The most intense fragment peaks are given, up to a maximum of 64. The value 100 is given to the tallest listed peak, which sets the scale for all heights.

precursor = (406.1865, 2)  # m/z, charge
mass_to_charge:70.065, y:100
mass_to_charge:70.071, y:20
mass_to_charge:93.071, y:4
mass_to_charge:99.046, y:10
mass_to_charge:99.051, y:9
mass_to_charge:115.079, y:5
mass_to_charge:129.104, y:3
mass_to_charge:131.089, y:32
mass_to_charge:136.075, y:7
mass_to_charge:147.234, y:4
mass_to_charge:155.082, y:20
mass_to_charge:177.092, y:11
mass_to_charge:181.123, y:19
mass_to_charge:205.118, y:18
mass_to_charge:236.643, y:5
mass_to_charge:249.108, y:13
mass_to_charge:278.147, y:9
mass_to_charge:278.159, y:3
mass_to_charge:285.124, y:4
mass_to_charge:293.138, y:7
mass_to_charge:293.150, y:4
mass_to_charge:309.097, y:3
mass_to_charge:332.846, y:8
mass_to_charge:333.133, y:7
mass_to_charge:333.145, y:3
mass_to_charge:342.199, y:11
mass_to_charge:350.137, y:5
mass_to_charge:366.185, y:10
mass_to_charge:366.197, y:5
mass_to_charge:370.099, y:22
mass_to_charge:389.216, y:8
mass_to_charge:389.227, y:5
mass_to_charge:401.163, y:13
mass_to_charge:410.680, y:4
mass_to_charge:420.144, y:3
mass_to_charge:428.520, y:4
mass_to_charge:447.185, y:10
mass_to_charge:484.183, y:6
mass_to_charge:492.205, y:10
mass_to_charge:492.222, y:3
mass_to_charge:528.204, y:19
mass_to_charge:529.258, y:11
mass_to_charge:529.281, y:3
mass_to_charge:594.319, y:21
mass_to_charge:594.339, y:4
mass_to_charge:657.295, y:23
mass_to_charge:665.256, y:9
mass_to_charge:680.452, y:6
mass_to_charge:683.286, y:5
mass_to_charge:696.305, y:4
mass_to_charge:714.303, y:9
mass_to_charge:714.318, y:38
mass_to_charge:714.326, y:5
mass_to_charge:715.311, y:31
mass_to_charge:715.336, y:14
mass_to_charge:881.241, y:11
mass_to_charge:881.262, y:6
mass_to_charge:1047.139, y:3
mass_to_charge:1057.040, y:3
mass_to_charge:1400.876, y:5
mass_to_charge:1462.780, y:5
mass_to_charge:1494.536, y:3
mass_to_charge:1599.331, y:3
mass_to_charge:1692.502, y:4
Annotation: 278.159 y2 +MK | 657.295 y5 +EYS | 714.318 y6 +G | 155.082 b2 +PG | 447.185 b4 +EY | 665.256 b6 +SM | 129.104 y1-H2O | 696.305 y6-H2O | 350.137 internal GEY | 70.065 imm. P | 136.075 imm. Y
First choice: PGEYSMK
Certainty: fairly confident, 95%
Error: +0.3 ppm | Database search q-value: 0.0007 | Protein: Alpha-2-macroglobulin (A2M, P01023) | Species: Homo sapiens | Measured neutral mass: 810.358 Da | Specificity: one end was not made by the enzyme | Residues whose order the peaks leave open: E3-Y4

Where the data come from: Derived from Homo sapiens. Recorded for this sample: run type: pooled QC; method: iterative MS/MS, 8 µl injection, HSA/immunoglobulin depleted. Proteins were proteolysed with trypsin. Fragmentation was done with CID.